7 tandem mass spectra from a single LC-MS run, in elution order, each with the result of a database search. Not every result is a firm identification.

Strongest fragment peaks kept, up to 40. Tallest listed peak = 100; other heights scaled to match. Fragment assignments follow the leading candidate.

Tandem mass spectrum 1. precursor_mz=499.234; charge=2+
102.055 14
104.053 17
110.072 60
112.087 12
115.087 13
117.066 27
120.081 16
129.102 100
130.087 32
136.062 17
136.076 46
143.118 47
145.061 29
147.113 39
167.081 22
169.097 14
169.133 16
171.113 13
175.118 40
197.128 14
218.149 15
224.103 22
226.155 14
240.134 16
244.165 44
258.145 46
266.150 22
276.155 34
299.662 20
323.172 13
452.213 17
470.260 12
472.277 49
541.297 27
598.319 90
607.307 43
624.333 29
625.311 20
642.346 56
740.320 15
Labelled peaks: {"102.055": "immonium E", "117.066": "a(2)", "129.102": "y(1)-H2O", "130.087": "y(1)-NH3", "145.061": "b(2)", "147.113": "y(1)", "240.134": "b(3)-H2O", "258.145": "b(3)", "276.155": "y(2)", "472.277": "y(4)", "541.297": "y(5)-H3PO4", "624.333": "b(7)-H3PO4", "642.346": "y(6)-H3PO4", "740.320": "y(6)"}
Candidate: SGITS(ph)PVEK (confidence 98%)
From protein: Histone-lysine N-methyltransferase 2D (KMT2D, O14686)

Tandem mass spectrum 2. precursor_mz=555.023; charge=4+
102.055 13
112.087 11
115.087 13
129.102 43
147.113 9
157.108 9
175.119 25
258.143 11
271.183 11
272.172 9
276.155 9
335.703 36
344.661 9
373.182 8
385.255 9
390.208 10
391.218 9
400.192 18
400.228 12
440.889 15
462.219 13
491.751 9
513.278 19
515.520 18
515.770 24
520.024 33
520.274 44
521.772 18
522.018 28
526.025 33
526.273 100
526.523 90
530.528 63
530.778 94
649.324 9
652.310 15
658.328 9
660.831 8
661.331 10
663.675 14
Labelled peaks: {"102.055": "immonium E", "112.087": "immonium R-NH3", "157.108": "y(1)-H2O", "175.119": "y(1)", "271.183": "y(4)(2+)", "335.703": "y(5)(2+)", "373.182": "b(3)", "385.255": "y(3)", "391.218": "y(6)-H2O(2+)", "400.228": "y(6)(2+)", "530.528": "p-H3PO4(4+)", "530.778": "p-H3PO4(4+)+i", "652.310": "b(10)(2+)", "660.831": "b(11)-H3PO4(2+)", "661.331": "b(11)-H3PO4(2+)+i"}
Candidate: RSES(ph)WARPRPDEERPLR (confidence 75%) / RS(ph)ESWARPRPDEERPLR (confidence 10%)
The doubt is over which residue is modified.
From protein: RAS protein activator like-3 (RASAL3, Q86YV0)

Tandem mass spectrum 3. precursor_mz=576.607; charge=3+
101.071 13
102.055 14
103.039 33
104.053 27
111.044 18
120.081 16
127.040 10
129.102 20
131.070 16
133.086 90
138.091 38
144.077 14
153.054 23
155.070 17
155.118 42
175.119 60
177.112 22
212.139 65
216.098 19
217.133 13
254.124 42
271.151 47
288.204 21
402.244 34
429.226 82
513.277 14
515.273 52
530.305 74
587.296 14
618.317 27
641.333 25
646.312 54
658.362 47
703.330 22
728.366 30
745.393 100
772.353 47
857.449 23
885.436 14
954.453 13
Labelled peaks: {"101.071": "immonium Q", "104.053": "immonium M", "120.081": "immonium F", "175.119": "y(1)", "216.098": "internal-SQ", "254.124": "b(2)-NH3", "271.151": "b(2)", "288.204": "y(2)", "402.244": "y(3)", "513.277": "y(4)-NH3", "515.273": "b(4)", "530.305": "y(4)", "618.317": "a(5)", "641.333": "y(5)-NH3", "646.312": "b(5)", "658.362": "y(5)", "703.330": "b(6)", "728.366": "y(6)-NH3", "745.393": "y(6)", "772.353": "b(7)-H3PO4", "885.436": "b(8)-H3PO4"}
Candidate: NRPFMGS(ph)ISQQNIR (confidence 99%)
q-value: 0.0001 | From protein: PIH1 domain-containing protein 1 (PIH1D1, Q9NWS0)

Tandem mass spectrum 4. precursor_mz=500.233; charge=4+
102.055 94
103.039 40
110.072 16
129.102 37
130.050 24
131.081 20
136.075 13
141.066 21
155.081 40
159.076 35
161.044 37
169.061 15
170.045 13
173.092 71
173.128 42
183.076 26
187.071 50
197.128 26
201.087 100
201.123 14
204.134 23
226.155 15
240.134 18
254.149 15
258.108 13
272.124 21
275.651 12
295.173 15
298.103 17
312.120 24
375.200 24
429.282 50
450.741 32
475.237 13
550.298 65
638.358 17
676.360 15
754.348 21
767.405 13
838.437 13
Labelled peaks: {"102.055": "immonium E", "129.102": "y(1)-H2O", "131.081": "a(2)", "141.066": "b(2)-H2O", "159.076": "b(2)", "204.134": "y(2)", "254.149": "b(3)-H2O", "429.282": "y(4)", "754.348": "y(7)"}
Candidate: ASLGSLEGEAEAEASS(ph)PKGK (confidence 50%) / ASLGSLEGEAEAEAS(ph)SPKGK (confidence 10%)
The doubt is over which residue is modified.

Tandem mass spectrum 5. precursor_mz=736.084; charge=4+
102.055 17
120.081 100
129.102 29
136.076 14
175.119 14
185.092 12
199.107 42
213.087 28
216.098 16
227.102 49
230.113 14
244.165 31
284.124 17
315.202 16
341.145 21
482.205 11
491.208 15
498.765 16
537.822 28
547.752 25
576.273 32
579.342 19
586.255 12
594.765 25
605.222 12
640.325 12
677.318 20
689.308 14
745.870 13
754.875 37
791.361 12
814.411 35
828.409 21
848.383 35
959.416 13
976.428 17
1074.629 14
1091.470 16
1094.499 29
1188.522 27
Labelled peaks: {"102.055": "immonium E", "120.081": "immonium F", "175.119": "y(1)", "185.092": "internal-PD-CO", "199.107": "internal-PE-CO", "213.087": "internal-PD", "216.098": "internal-NT", "227.102": "internal-PE", "230.113": "internal-GAT", "284.124": "internal-PEG", "341.145": "internal-PDQ", "482.205": "b(8)-H2O(2+)", "491.208": "b(8)(2+)", "498.765": "b(9)-H3PO4(2+)", "547.752": "b(9)(2+)", "576.273": "y(5)", "586.255": "y(11)-NH3(2+)", "594.765": "y(11)(2+)", "640.325": "b(12)-H3PO4(2+)", "677.318": "y(6)", "689.308": "b(12)(2+)", "754.875": "b(15)-H3PO4(2+)", "791.361": "y(7)", "828.409": "b(16)-H3PO4(2+)", "848.383": "y(8)", "959.416": "y(9)-NH3", "1091.470": "y(10)", "1094.499": "b(9)", "1188.522": "y(11)"}
Candidate: REDSRGS(ph)LIPEGATGFPDQGNTGENTR (confidence 45%) / REDS(ph)RGSLIPEGATGFPDQGNTGENTR (confidence 45%)
The doubt is over which residue is modified.
From protein: Dedicator of cytokinesis protein 11 (DOCK11, Q5JSL3)

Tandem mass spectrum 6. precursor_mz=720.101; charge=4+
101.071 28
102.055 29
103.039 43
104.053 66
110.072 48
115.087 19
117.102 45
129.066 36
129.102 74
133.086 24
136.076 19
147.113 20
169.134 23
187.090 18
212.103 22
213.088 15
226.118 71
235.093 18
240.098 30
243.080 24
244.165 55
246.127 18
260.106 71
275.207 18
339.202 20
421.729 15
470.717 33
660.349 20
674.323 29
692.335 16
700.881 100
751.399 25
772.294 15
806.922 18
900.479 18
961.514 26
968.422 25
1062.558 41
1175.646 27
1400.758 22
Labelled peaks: {"101.071": "immonium Q", "102.055": "a(1)", "104.053": "immonium M", "110.072": "immonium H", "129.102": "y(1)-H2O", "147.113": "y(1)", "226.118": "internal-PQ", "240.098": "b(2)-H2O", "244.165": "y(2)", "260.106": "internal-MQ", "339.202": "internal-PQL", "660.349": "y(5)", "692.335": "b(6)-H3PO4", "700.881": "y(12)(2+)", "751.399": "y(13)(2+)", "772.294": "b(6)-H2O", "806.922": "y(14)-NH3(2+)", "961.514": "y(8)", "968.422": "b(8)-H2O", "1062.558": "y(9)", "1175.646": "y(10)", "1400.758": "y(12)"}
Candidate: EQTLHT(ph)PVMMQTPQLTSTIMREPK (confidence 55%) / EQT(ph)LHTPVMMQTPQLTSTIMREPK (confidence 35%)
The doubt is over which residue is modified.
From protein: Cohesin subunit SA-2 (STAG2, Q8N3U4)

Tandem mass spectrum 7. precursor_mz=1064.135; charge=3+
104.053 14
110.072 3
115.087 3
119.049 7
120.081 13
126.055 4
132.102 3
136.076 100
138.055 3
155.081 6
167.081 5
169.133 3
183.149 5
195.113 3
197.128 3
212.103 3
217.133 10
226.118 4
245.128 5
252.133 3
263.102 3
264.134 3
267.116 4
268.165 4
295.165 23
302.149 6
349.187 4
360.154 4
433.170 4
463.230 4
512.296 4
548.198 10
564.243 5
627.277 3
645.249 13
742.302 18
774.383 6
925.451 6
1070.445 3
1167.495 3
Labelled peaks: {"104.053": "immonium M", "110.072": "immonium H", "120.081": "immonium F", "132.102": "y(1)", "136.076": "immonium Y", "155.081": "internal-GP", "195.113": "internal-PP", "212.103": "internal-PN", "217.133": "internal-PF-CO", "245.128": "internal-PF", "252.133": "internal-PPG", "263.102": "b(2)", "268.165": "internal-GPI", "295.165": "y(2)", "302.149": "internal-PFG", "349.187": "internal-PPGP", "360.154": "b(3)", "433.170": "internal-PGYD", "463.230": "internal-PDHL", "548.198": "internal-PGYDD", "564.243": "b(5)", "627.277": "internal-PPPGYD", "645.249": "internal-PPGYDD", "774.383": "b(7)", "1070.445": "y(9)", "1167.495": "y(10)"}
Candidate: FDPFGPIGTS(ph)PPGPNPDHLPPPGYDDMYL (confidence 80%) / FDPFGPIGT(ph)SPPGPNPDHLPPPGYDDMYL (confidence 10%)
The doubt is over which residue is modified.
From protein: Proteasome inhibitor PI31 subunit (PSMF1, Q92530)

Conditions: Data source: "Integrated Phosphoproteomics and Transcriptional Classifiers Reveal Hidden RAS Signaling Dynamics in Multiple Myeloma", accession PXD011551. Species sampled: Homo sapiens. Recorded for this sample: health: multiple myeloma; strain: AMO-1; extract: phosphopeptide enrichment (Fe3+-IMAC). Protease used: trypsin. Measured on Q Exactive Plus (HCD).